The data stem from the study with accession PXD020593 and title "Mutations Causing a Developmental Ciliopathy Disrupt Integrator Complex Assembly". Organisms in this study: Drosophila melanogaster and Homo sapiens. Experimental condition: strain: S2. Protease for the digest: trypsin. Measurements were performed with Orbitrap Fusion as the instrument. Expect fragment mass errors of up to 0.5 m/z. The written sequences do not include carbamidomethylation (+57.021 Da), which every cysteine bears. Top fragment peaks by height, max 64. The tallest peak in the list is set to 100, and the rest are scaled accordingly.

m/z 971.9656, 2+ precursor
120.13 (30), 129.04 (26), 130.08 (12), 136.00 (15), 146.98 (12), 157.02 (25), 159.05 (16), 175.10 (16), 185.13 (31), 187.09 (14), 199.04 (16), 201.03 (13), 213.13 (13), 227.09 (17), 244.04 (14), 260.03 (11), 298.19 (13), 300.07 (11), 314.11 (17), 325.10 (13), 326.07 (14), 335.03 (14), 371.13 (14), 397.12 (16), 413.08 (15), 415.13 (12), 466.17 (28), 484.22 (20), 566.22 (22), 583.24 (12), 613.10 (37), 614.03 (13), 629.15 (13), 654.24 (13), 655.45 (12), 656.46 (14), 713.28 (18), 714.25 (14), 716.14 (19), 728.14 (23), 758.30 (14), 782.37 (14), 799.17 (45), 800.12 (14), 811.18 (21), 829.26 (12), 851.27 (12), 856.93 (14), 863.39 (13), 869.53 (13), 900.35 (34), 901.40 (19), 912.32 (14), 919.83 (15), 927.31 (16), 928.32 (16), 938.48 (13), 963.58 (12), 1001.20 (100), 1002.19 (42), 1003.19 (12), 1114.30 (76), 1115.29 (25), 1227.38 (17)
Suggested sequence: ALETSVDLITTADFMCR 0.99
Formula: C82H135N21O29S2
Monoisotopic mass: 1941.9176 Da
Error: -0.5 ppm
Explained intensity: 57%
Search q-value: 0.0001
Source protein: Transcription initiation factor IIB (TfIIB, P29052)
Protein positions: 200-216
Precursor neutral mass: 1941.917 Da
Ion assignments: 1001.20 [y8], 1114.30 [y9], 799.17 [y6], 1002.19 [y8 M+1], 613.10 [y4], 900.35 [y7], 185.13 [b2], 120.13 [immonium F], 466.17 [y3], 157.02 [a2 or y1-H2O], 1115.29 [y9 M+1], 728.14 [y5], 811.18 [b8-H2O], 484.22 [b5-H2O], 901.40 [y7 M+1], 716.14 [b7], 1227.38 [y10], 314.11 [b3], 397.12 [b4-H2O], 175.10 [y1], 335.03 [y2], 800.12 [y6 M+1], 614.03 [y4 M+1], 829.26 [b8], 415.13 [b4], 583.24 [b6-H2O]